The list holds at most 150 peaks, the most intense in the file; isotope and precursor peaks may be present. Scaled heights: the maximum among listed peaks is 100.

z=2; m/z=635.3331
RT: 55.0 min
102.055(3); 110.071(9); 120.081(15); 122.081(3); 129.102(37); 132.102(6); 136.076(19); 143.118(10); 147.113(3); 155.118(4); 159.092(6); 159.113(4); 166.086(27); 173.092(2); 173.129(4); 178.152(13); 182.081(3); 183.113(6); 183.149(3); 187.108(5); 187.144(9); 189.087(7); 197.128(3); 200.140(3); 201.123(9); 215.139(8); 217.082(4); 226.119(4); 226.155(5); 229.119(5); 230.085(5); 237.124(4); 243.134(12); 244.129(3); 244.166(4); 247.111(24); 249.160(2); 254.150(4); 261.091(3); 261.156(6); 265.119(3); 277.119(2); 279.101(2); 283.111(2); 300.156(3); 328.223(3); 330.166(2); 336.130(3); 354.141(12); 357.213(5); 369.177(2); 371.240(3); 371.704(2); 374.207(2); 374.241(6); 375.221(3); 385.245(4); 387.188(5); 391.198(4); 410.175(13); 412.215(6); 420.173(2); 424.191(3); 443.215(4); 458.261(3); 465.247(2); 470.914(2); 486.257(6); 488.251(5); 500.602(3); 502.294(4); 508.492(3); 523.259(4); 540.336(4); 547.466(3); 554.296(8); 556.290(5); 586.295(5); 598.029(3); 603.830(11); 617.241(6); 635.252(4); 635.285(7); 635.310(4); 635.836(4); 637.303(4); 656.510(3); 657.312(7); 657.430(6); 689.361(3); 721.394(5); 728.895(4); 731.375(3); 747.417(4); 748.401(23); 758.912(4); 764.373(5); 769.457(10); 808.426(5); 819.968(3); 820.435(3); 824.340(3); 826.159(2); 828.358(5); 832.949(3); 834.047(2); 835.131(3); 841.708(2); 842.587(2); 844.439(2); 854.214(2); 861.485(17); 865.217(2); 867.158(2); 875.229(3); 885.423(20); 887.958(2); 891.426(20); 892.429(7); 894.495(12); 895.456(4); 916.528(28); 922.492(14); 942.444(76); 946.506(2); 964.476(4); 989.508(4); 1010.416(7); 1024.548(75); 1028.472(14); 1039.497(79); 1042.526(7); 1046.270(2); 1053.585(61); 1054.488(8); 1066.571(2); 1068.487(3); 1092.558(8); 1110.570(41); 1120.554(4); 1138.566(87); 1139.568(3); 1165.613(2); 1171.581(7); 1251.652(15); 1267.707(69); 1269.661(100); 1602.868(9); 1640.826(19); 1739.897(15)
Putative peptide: SEHFRIDGPVI
How sure: secure, 99%
Modified residues: none
Calculated monoisotopic mass: 1268.6513 Da
Precursor mass error: +0.2 ppm
Organism: Homo sapiens
Peak annotations: 102.055 imm. E, 110.071 imm. H, 120.081 imm. F, 132.102 y1, 189.087 a2, 217.082 b2, 254.150 GPV internal, 328.223 y3, 336.130 b3-H2O, 354.141 b3, 369.177 DGPV internal, 385.245 y4, 443.215 b7²⁺, 657.312 b5, 769.457 y7, 885.423 b7, 916.528 y8, 942.444 b8, 1039.497 b9, 1053.585 y9, 1110.570 a10, 1120.554 b10-H2O, 1138.566 b10, 1139.568 b10 M+1, 1269.661 precursor

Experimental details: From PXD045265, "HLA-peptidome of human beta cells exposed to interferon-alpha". The sample was taken from Homo sapiens. Sample conditions: strain: ECN90 beta-cell line; material: pancreatic beta cells; treatment: interferon-alpha; fraction: odd HPLC fractions pool. No enzymatic digestion preceded the measurement of these peptides. Measurements were performed with Q Exactive HF as the instrument.